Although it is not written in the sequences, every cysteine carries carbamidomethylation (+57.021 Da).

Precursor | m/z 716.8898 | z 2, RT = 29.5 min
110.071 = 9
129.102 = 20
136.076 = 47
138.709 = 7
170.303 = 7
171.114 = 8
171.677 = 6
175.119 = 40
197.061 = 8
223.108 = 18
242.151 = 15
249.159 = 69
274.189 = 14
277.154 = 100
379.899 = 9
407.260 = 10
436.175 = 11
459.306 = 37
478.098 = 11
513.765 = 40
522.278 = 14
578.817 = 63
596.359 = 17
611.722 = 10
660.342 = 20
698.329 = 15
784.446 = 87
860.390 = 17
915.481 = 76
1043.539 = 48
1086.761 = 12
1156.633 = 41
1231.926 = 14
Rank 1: LYLQMSTHGKVR
Reliability: 99%
PTMs: none
Molecular formula: C63H105N19O17S
Error: -0.4 ppm
Bonds covered: 9 of 11
Precursor neutral mass: 1431.765 Da
Residues whose order the peaks leave open: S6-T7, G9-K10
Peak annotations: immonium H 110.071, immonium Y 136.076, y1 175.119, internal LQ 242.151, a2 249.159, y2 274.189, b2 277.154, y4 459.306, y9-NH3 2+ 513.765, y9 2+ 522.278, y10 2+ 578.817, y5 596.359, y11 2+ 660.342, y7 784.446, y8 915.481, y9 1043.539, y10 1156.633

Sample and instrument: The sample analysed here came from Homo sapiens. The protease used was trypsin. Fragmented using HCD.